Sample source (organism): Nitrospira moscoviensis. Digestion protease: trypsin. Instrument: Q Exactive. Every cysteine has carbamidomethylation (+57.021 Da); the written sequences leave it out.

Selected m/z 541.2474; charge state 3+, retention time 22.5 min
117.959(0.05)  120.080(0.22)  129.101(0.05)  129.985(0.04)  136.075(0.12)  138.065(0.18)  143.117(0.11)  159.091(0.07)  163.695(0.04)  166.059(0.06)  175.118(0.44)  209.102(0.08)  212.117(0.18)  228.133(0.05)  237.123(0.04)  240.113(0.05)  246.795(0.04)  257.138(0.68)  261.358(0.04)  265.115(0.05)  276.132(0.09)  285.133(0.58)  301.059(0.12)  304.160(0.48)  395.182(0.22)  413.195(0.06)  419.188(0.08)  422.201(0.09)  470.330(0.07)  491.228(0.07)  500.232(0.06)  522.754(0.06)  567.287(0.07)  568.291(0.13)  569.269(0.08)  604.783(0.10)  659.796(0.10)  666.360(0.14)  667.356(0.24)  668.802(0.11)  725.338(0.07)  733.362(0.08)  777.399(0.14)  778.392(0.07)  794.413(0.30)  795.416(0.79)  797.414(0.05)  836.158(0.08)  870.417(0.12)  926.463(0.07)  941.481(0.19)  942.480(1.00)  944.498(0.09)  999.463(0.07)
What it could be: {"DGIEAHEHWKDER": "99%"}
PTMs: none | Theoretical neutral mass: 1620.7281 Da | Precursor mass error: -4.7 ppm | Bonds covered: 8 of 12 | Organism: Nitrospira moscoviensis | Observed mass: 1620.720 Da | Order not shown by the fragments: D1-G2, E4-H6, W9-K10
Peaks accounted for: y2 at 304.160 | y1 at 175.118 | y6 at 870.417 | y10++ at 668.802 | b11++ at 659.796 | y5 at 733.362 | y3 at 419.188 | y7 at 999.463 | y7-H2O++ at 491.228 | imm(W) at 159.091 | y11++ at 725.338 | y7++ at 500.232
Probably co-isolated: HFQVQTYR (2+, m/z 539.77): b2 at 285.133 | b3 at 413.195 | y4 at 567.287 | y6 at 794.413 | y7 at 941.481